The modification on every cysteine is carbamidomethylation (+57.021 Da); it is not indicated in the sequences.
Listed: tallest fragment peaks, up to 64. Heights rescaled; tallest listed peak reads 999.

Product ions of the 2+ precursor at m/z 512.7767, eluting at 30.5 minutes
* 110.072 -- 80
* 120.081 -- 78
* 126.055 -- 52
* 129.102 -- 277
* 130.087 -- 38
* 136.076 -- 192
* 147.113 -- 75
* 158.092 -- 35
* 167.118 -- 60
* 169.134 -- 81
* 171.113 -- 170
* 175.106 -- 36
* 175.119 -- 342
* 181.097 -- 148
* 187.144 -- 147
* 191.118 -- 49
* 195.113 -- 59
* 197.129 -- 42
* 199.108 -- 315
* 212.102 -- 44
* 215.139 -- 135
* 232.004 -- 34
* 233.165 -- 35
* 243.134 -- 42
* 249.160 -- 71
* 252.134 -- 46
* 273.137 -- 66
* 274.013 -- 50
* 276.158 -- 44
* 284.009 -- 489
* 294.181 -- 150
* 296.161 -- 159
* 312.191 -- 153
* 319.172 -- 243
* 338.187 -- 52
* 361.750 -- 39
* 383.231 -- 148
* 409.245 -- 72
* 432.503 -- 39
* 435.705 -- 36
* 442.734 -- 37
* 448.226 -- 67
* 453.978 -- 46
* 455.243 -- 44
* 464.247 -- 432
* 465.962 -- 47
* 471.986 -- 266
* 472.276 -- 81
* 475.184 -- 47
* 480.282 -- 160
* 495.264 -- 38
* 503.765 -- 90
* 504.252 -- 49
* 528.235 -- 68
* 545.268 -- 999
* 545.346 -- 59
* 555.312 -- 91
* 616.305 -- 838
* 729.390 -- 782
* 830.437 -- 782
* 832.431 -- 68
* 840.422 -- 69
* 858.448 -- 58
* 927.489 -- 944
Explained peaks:
175.119: y1
319.172: y3
545.268: y5
273.137: y5^2
616.305: y6
729.390: y7
830.437: y8
927.489: y9
464.247: y9^2
195.113: b2
296.161: b3
409.245: b4
480.282: b5
158.092: y1-17
455.243: y9-18^2
167.118: a2
503.765: precursor-18^2
171.113: int. PT-28
181.097: int. PT-18
187.144: int. TI-28
197.129: int. TI-18
199.108: int. PT
215.139: int. TI
294.181: int. PTI-18
312.191: int. PTI
383.231: int. PTIA
Suggested sequence: PPTIAPEGSR
Confidence in the match: 99%
Chemical formula: C44H73N13O15 | Matched intensity: 71% | Backbone bonds with an ion: 7 of 9 | Source protein: Probable helicase senataxin (SETX, Q7Z333) | Location: 2476-2485 | Order taken from the database: P6-E7, G8-S9

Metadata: The sample analysed here came from Homo sapiens. Ions fragmented via HCD.